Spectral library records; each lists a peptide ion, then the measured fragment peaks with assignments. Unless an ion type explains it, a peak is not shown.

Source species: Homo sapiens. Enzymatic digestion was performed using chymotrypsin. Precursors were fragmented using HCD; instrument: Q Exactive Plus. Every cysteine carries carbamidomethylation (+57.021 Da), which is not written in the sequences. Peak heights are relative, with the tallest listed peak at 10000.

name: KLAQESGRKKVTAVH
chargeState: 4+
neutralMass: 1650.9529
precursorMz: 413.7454
mz: [101.072, 102.056, 110.072, 156.077, 157.134, 185.129, 200.103, 225.160, 255.145, 313.187, 313.224, 326.182, 361.554, 409.255, 409.490, 409.740, 424.257, 427.230, 447.252, 470.933, 498.311, 499.792, 508.627, 526.299, 541.826, 553.298, 555.325, 563.838, 570.327, 597.342, 606.348, 661.367, 661.866, 670.376, 705.895]
rel: [778, 974, 3425, 10000, 1387, 1000, 1121, 645, 1174, 327, 398, 759, 1719, 512, 5757, 3325, 704, 2217, 670, 2883, 911, 975, 2986, 809, 2568, 416, 311, 357, 399, 778, 3125, 449, 1343, 1658, 1665]
ann: ["imm(Q)", "imm(E)", "imm(H)", "y1", "LA-CO internal", "LA internal", "AQ internal", "b2-NH3", "y2", "LAQ internal", "b3", "y3", "y10^3+", "b11^3+", "parent-NH3^4+", "parent-NH3^4+ isotope", "b4-NH3", "y4", "y12^3+", "y13^3+", "y9^2+", "b9^2+", "y14^3+", "y5", "y10^2+", "b5-NH3", "b10-NH3^2+", "b10^2+", "b5", "y11-H2O^2+", "y11^2+", "y12-H2O^2+", "y12-NH3^2+", "y12^2+", "y13^2+"]
Probability correct: 99%

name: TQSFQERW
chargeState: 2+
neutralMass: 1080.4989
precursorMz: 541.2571
mz: [101.071, 120.080, 159.092, 202.118, 205.097, 212.103, 213.087, 230.113, 299.135, 317.145, 361.198, 363.168, 481.728, 490.241, 532.250, 532.749, 601.273, 618.299, 765.367, 834.386, 852.398, 963.433, 980.464]
rel: [474, 695, 257, 487, 290, 442, 452, 3721, 373, 489, 765, 179, 657, 945, 222, 234, 398, 1576, 2018, 387, 10000, 821, 243]
ann: ["imm(Q)", "imm(F)", "imm(W)", "a2", "y1", "b2-H2O", "b2-NH3", "b2", "b3-H2O", "b3", "y2", "QSF internal", "y7-H2O^2+", "y3", "parent-H2O^2+", "parent-H2O^2+ isotope", "y4-NH3", "y4", "y5", "y6-H2O", "y6", "y7-NH3", "y7"]
Probability correct: 99%